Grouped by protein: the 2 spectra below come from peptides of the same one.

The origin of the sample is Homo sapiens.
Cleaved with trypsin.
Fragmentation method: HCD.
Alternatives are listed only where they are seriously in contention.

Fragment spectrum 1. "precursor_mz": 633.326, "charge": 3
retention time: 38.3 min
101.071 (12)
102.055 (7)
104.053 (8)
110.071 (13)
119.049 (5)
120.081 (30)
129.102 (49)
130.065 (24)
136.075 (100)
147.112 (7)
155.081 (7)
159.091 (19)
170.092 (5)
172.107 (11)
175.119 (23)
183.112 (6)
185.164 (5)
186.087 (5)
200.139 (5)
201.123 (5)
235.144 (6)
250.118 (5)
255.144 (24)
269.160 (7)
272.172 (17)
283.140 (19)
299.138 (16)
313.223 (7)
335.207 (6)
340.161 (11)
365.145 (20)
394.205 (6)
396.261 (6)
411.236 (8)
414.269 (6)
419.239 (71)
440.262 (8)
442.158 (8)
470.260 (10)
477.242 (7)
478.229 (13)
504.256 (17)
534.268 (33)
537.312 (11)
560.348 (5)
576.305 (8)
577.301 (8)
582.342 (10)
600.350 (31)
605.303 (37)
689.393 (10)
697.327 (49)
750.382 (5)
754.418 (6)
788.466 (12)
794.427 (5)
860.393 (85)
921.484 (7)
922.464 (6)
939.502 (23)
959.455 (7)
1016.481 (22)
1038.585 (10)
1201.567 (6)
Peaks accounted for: 101.071 [immonium Q], 120.081 [immonium F], 136.075 [immonium Y], 155.081 [int(PG)], 159.091 [immonium W], 175.119 [y(1)], 183.112 [b(2)-NH3], 186.087 [int(GQ)], 200.139 [b(2)], 255.144 [y(2)-NH3], 272.172 [y(2)], 283.140 [int(PGQ)], 313.223 [b(3)], 340.161 [y(5)-H2O^2], 396.261 [b(4)-H2O], 414.269 [b(4)], 419.239 [y(3)], 442.158 [int(YYD)], 470.260 [b(9)^2], 534.268 [y(4)], 582.342 [b(5)-H2O], 600.350 [b(5)], 697.327 [y(5)], 754.418 [b(7)], 860.393 [y(6)], 921.484 [b(9)-H2O], 922.464 [b(9)-NH3], 939.502 [b(9)], 959.455 [y(7)], 1016.481 [y(8)], 1038.585 [b(10)], 1201.567 [y(10)]
Candidate peptides:
1) KALTWPGQGVYYDFPR: very high, 99%

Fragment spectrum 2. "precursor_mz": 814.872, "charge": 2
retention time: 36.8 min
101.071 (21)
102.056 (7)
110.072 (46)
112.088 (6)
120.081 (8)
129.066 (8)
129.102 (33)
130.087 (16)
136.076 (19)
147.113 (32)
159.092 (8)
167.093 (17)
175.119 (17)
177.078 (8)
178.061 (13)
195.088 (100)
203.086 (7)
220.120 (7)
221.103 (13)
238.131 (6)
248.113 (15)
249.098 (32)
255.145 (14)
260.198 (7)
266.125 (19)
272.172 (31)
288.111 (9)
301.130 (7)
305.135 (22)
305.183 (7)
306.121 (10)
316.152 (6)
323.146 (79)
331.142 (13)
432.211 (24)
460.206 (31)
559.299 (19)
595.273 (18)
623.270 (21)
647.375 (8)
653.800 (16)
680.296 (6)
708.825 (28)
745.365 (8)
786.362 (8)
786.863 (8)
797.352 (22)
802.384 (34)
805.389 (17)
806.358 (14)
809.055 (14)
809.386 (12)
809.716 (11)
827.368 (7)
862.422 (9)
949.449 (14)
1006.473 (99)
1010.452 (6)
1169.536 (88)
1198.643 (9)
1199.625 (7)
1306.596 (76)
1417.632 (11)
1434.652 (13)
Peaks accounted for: 101.071 [immonium Q], 102.056 [immonium E], 110.072 [immonium H], 112.088 [immonium R-NH3], 120.081 [immonium F], 136.076 [immonium Y], 159.092 [immonium W], 167.093 [a(2)], 175.119 [y(1)], 177.078 [b(2)-H2O], 195.088 [b(2)], 238.131 [int(HQ-CO)], 255.145 [y(2)-NH3], 266.125 [int(HQ)], 272.172 [y(2)], 301.130 [int(HY)], 305.135 [b(3)-H2O], 306.121 [b(3)-NH3], 323.146 [b(3)], 432.211 [a(4)], 460.206 [b(4)], 559.299 [y(4)], 595.273 [a(5)], 623.270 [b(5)], 653.800 [y(11)^2], 680.296 [b(6)], 708.825 [y(12)-H2O^2], 745.365 [y(6)], 786.362 [y(13)^2], 786.863 [y(13)^2 iso1], 802.384 [y(7)], 806.358 [p-NH3^2], 949.449 [y(8)], 1006.473 [y(9)], 1169.536 [y(10)], 1306.596 [y(11)], 1417.632 [y(12)-NH3], 1434.652 [y(12)]
Candidate peptides:
1) GHQHYGFGGETWPR: very high, 99%

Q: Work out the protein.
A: Sperm-associated microtubule inner protein 4 (SPMIP4, Q8N865).

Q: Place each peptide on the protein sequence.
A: GHQHYGFGGETWPR (91-104), KALTWPGQGVYYDFPR (216-231).

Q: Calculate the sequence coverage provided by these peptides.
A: They cover 30 of 590 residues (5%).